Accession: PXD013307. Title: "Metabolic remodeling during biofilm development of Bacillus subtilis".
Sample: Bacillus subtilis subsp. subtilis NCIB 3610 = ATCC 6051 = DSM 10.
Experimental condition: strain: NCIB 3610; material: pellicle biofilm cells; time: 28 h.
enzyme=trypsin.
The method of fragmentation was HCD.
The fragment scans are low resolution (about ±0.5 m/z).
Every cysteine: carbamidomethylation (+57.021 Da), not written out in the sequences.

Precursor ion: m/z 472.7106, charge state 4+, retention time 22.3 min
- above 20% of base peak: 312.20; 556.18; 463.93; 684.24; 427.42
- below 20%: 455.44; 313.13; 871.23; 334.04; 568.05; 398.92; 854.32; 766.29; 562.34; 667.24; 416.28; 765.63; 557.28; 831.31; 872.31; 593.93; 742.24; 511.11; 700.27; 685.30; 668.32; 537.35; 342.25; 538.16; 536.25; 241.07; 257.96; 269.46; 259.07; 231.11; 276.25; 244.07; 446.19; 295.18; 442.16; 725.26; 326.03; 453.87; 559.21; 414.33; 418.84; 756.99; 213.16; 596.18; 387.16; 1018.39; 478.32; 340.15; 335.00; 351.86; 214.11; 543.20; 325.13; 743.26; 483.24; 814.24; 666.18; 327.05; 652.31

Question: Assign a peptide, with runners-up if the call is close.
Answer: GEGNGDRIEEFQEDHR
Reliability: confident
Other candidates: none found

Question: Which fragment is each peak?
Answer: 312.20 y2, 556.18 y4, 684.24 y5, 568.05 y14^3, 766.29 y12^2, 667.24 y5-NH3 or b12^2, 416.28 y6^2, 557.28 y4 13C, 831.31 y6, 593.93 b11-H2O^2, 511.11 y12^3, 685.30 y5 13C, 244.07 b3, 387.16 a5, 340.15 b4-H2O

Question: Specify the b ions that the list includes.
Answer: b3.